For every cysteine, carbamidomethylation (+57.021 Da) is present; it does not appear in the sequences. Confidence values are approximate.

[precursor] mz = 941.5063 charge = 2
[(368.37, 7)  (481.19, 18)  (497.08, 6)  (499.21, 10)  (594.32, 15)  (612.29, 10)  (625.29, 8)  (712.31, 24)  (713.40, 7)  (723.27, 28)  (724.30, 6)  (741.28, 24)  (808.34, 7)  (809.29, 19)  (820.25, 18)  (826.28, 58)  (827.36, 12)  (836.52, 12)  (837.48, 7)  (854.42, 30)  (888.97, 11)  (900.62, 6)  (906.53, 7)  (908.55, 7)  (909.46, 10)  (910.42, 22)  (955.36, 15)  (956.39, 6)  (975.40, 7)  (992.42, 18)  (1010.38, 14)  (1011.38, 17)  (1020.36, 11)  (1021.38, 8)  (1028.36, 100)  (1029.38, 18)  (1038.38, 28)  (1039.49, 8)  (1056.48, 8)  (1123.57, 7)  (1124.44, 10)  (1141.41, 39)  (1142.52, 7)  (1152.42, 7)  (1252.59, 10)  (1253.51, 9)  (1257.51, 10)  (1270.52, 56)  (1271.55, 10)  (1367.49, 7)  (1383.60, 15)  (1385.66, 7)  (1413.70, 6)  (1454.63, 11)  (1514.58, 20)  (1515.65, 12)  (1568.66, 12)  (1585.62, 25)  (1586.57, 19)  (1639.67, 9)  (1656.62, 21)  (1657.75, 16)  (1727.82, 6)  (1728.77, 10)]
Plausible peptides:
- SVQLAIEITTNSQEAAAK[Label:13C(6)15N(2)], 0.99
Molecular formula: C73[13C]6H136N20[15N]2O30; Calculated mass: 1880.9935 Da; Share of listed intensity explained: 83%; Cleavages seen: 14 of 17; Source protein: Major vault protein (MVP, Q14764); Protein positions: 657-674; Precursor neutral mass: 1880.998 Da
Marked peaks: {"y10+": 1028.36, "y8+": 826.28, "y12+": 1270.52, "y11+": 1141.41, "b8+": 854.42, "b10-H2O+": 1038.38, "b7-H2O+": 723.27, "b15+": 1585.62, "b7+": 741.28, "y7+": 712.31, "b16+": 1656.62, "b14+": 1514.58, "b15+ isotope": 1586.57, "y8-NH3+": 809.29, "b5-H2O+": 481.19, "y10+ isotope": 1029.38, "y10-NH3+": 1011.38, "b16+ isotope": 1657.75, "b6-H2O+": 594.32, "y13+": 1383.60, "b9+": 955.36, "y10-H2O+": 1010.38, "y8+ isotope": 827.36, "b8-H2O+": 836.52, "b14+ isotope": 1515.65, "b15-NH3+": 1568.66, "y14+": 1454.63, "y17-H2O++": 888.97, "y12+ isotope": 1271.55, "y11-NH3+": 1124.44, "y12-H2O+": 1252.59, "b5+": 499.21, "b12+": 1257.51, "b6+": 612.29, "b16-NH3+": 1639.67, "y12-H2O+ isotope": 1253.51, "y6+": 625.29, "b10+": 1056.48, "b11-H2O+": 1152.42, "b13+": 1385.66, "y11-H2O+": 1123.57, "b13-H2O+": 1367.49, "y8-H2O+": 808.34, "b9+ isotope": 956.39, "b17+": 1727.82, "y5+": 497.08}

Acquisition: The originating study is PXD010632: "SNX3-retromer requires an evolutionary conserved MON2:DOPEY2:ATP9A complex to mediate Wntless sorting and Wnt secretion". Material from Homo sapiens was analysed. Sample conditions: strain: RPE-1; material: cell lysate; extract: GFP nanotrap immunoprecipitation; silac channels: GFP (light), GFP-SNX3 (medium), GFP-SNX12 (heavy). Enzyme: trypsin. MS instrument: LTQ Orbitrap Velos | fragmentation: CID. Fragment m/z values are accurate only to about 0.5.